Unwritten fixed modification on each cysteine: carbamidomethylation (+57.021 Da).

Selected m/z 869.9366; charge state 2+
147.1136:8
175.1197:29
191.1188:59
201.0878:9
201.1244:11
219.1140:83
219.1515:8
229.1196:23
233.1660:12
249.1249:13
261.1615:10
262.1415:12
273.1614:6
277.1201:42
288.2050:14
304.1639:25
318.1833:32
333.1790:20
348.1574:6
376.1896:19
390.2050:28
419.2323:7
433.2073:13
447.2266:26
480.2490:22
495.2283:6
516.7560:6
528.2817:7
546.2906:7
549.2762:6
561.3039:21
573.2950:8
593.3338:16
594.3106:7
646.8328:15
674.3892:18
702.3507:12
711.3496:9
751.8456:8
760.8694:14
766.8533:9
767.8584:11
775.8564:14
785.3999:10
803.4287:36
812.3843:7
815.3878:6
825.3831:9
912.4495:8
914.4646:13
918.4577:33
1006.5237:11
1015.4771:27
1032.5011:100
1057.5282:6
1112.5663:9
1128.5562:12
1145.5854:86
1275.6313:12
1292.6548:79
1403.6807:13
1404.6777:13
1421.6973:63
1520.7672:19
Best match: AFVEFLNDEIKEER
Confidence: firm
Chemical formula: C78H119N19O26
Monoisotopic mass: 1737.8574 Da
Mass error: +0.7 ppm
Neutral mass: 1737.859 Da
Order not fixed by the main ion series: A1-F2
Interpreted peaks: 175.1197 (y(1)) | 191.1188 (a(2)) | 201.1244 (internal VE-CO) | 219.1140 (b(2)) | 229.1196 (internal VE) | 233.1660 (internal FL-CO) | 249.1249 (internal EF-CO) | 261.1615 (internal FL) | 277.1201 (internal EF) | 304.1639 (y(2)) | 318.1833 (b(3)) | 376.1896 (internal FVE) | 390.2050 (internal EFL) | 419.2323 (a(4)) | 433.2073 (y(3)) | 447.2266 (b(4)) | 516.7560 (y(8)++) | 561.3039 (y(4)) | 573.2950 (y(9)++) | 646.8328 (y(10)++) | 674.3892 (y(5)) | 702.3507 (y(11)-H2O++) | 711.3496 (y(11)++) | 803.4287 (y(6)) | 918.4577 (y(7)) | 1015.4771 (y(8)-NH3) | 1032.5011 (y(8)) | 1128.5562 (y(9)-NH3) | 1145.5854 (y(9)) | 1275.6313 (y(10)-NH3) | 1292.6548 (y(10)) | 1403.6807 (y(11)-H2O) | 1404.6777 (y(11)-NH3) | 1421.6973 (y(11)) | 1520.7672 (y(12))

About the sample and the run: Taxonomy: Zalophus californianus. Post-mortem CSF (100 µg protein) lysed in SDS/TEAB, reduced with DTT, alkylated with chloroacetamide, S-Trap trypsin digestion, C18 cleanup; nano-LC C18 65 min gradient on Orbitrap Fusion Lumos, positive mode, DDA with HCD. Sample conditions: material: cerebrospinal fluid; setting: stranded animals in rehabilitation, collected post-mortem. Cleaved with trypsin. For these measurements the instrument was Orbitrap Fusion Lumos.